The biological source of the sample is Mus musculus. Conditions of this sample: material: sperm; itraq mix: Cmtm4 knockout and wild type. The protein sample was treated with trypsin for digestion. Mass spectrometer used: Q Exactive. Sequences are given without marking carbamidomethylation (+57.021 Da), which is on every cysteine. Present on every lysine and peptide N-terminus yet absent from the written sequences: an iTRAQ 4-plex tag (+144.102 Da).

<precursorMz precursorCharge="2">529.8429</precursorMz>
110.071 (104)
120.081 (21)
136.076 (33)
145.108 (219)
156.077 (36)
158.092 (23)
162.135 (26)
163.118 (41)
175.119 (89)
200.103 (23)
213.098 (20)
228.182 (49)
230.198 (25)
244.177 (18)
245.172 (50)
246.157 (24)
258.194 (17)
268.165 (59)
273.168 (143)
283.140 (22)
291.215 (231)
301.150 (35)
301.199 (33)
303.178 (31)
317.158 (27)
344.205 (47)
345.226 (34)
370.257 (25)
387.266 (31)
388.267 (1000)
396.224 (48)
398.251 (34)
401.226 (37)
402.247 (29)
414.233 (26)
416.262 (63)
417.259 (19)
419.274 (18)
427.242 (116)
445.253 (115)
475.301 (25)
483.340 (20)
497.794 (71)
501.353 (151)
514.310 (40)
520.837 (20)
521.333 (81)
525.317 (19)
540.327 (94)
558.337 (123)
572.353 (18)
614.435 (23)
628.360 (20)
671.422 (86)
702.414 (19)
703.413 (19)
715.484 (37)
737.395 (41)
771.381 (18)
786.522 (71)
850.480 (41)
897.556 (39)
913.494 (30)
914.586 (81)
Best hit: QATILPK
Confidence: 99%
Modified residues: only the fixed ones
Elemental formula: C43[13C]6H87N11[15N]2O12
Calculated monoisotopic mass: 1057.6739 Da
Precursor mass error: -2.5 ppm
Explained intensity: 63%
Cleavages seen: 6 of 6
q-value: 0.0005
Observed mass: 1057.671 Da
Residues the ladder does not order: none
Matched peaks:
145.108,whole tag
245.172,a1
273.168,b1
291.215,y1
344.205,b2
370.257,y2-H2O
388.267,y2
417.259,a3
427.242,b3-H2O
445.253,b3
483.340,y3-H2O
501.353,y3
520.837,parent-H2O++
521.333,parent-NH3++
540.327,b4-H2O
558.337,b4
614.435,y4
671.422,b5
715.484,y5
786.522,y6